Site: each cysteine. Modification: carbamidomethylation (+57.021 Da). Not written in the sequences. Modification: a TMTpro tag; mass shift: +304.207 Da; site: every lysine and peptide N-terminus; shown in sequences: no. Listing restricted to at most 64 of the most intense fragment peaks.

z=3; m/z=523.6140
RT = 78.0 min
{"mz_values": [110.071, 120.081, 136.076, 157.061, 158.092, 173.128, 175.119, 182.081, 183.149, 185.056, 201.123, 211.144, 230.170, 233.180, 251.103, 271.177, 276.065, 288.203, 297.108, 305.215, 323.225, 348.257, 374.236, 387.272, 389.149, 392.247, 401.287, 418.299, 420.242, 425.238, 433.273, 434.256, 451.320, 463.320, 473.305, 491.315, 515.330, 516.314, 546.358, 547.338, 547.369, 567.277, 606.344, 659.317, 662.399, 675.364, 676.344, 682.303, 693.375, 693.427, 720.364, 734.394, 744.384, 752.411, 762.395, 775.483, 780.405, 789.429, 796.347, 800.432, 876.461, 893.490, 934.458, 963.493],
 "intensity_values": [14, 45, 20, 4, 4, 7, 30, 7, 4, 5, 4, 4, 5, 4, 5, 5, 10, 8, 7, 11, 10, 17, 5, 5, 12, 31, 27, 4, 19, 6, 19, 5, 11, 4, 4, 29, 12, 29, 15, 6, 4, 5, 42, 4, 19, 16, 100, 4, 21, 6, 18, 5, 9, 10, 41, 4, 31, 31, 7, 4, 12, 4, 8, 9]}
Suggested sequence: SVDSSLCDLLR 99%
Modifications: only the fixed ones
Formula: C59[13C]7H114N16[15N]2O23S
Calculated monoisotopic mass: 1567.8200 Da
Bond coverage: 10 of 10
Measured neutral mass: 1567.820 Da
Order not fixed by the main ion series: none
Annotation: y1-NH3 (158.092), internal SL-CO (173.128), y1 (175.119), internal SL (201.123), y2-NH3 (271.177), internal CD (276.065), y2 (288.203), tag ion (305.215), internal LCD (389.149), b1 (392.247), y3 (401.287), a2 (463.320), b2-H2O (473.305), b2 (491.315), y4 (516.314), b3 (606.344), y5-NH3 (659.317), b4-H2O (675.364), y5 (676.344), b4 (693.375), a5 (752.411), b5-H2O (762.395), b5 (780.405), y6 (789.429), y7 (876.461), b6 (893.490), y8 (963.493)

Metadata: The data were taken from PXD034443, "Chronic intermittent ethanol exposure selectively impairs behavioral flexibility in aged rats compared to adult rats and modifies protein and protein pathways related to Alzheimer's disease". The sample was prepared from Rattus norvegicus. Experimental condition: material: hippocampus; time: aged (70 weeks old at start); tmt mix: ethanol gavage and water gavage rats; fraction: 1. Digestion of the proteins employed trypsin. The instrument was Q Exactive HF.